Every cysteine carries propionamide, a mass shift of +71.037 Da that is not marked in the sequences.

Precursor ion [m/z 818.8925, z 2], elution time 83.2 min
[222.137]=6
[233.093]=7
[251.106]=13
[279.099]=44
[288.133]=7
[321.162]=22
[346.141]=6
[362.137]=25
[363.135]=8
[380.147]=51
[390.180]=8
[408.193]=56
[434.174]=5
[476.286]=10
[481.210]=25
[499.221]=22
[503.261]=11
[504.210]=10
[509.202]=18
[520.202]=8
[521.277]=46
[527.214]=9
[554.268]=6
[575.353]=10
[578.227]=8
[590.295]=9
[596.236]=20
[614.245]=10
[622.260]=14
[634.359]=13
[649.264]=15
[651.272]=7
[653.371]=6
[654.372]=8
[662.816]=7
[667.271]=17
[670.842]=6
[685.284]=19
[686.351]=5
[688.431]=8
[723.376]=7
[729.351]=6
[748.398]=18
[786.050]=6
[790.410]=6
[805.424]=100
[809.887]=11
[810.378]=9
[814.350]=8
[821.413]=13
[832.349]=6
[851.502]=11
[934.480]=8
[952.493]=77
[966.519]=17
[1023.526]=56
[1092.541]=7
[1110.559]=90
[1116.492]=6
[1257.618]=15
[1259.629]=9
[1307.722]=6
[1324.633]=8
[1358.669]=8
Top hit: YDTFSAFGNILSCK (confidence 99%)
PTMs: only the fixed ones | Theoretical neutral mass: 1635.7603 Da | Mass error: +6.2 ppm | Matched intensity: 74% | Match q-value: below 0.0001 | Neutral mass: 1635.770 Da | Peptide ends: one end was not made by the enzyme
Fragment matches: 251.11 (a2), 279.10 (b2), 321.16 (y2), 362.14 (b3-H2O), 380.15 (b3), 390.18 (y3-H2O), 408.19 (y3), 499.22 (a4), 503.26 (y4-H2O), 509.20 (b4-H2O), 521.28 (y4), 527.21 (b4), 596.24 (b5-H2O), 614.25 (b5), 634.36 (y5), 667.27 (b6-H2O), 670.84 (y12-H2O++), 685.28 (b6), 748.40 (y6), 805.42 (y7), 809.89 (prec-H2O++), 810.38 (prec-NH3++), 814.35 (b7-H2O), 832.35 (b7), 934.48 (y8-H2O), 952.49 (y8), 1023.53 (y9), 1092.54 (y10-H2O), 1110.56 (y10), 1116.49 (b10), 1257.62 (y11), 1358.67 (y12)

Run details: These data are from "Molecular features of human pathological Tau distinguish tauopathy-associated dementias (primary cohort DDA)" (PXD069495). In terms of species, the sample is from Homo sapiens. Recorded for this sample: material: cerebral cortex; clinical group: Alzheimer disease; extract: sarkosyl-insoluble fraction. The protease used was trypsin. Data were collected on timsTOF Pro.